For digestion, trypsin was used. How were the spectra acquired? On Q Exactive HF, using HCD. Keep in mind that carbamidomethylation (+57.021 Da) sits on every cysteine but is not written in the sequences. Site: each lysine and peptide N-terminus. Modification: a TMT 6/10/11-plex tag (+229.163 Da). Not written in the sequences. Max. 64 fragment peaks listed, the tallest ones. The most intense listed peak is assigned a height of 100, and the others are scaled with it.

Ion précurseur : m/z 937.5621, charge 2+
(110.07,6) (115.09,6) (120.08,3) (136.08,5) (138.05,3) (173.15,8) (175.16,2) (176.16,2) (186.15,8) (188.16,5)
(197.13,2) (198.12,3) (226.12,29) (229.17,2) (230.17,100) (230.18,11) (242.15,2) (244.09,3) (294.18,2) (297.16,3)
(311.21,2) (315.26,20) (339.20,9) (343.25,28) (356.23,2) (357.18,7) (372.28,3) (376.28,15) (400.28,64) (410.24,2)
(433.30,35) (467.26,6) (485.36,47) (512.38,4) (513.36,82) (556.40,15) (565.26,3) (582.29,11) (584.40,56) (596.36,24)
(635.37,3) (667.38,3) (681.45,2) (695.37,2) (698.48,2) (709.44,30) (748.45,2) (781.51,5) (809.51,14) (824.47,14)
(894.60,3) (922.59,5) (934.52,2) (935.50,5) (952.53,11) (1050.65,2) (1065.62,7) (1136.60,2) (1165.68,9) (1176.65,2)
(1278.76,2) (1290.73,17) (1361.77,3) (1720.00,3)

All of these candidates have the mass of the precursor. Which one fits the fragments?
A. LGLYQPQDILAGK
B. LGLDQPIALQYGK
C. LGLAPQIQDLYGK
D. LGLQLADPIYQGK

Pick C, LGLAPQIQDLYGK. Matches among the b and y ions: 6 for A, 8 for B, 19 for C and 6 for D.

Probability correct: 0.99
Fragment annotation: 136.08 imm. Y, 198.12 PQ-CO internal, 226.12 PQ internal, 230.17 tag ion, 242.15 QI internal, 244.09 QD internal, 297.16 APQ internal, 315.26 a1, 339.20 PQI internal, 343.25 b1, 357.18 IQD internal, 372.28 a2, 376.28 y1, 400.28 b2, 410.24 LAPQ internal, 433.30 y2, 467.26 PQIQ internal, 485.36 a3, 513.36 b3, 556.40 a4, 582.29 PQIQD internal, 584.40 b4, 596.36 y3, 681.45 b5, 695.37 PQIQDL internal, 709.44 y4, 781.51 a6, 809.51 b6, 824.47 y5, 894.60 a7, 922.59 b7, 934.52 y6-H2O, 935.50 y6-NH3, 952.53 y6, 1050.65 b8, 1065.62 y7, 1165.68 b9, 1176.65 y8-NH3, 1278.76 b10, 1290.73 y9, 1361.77 y10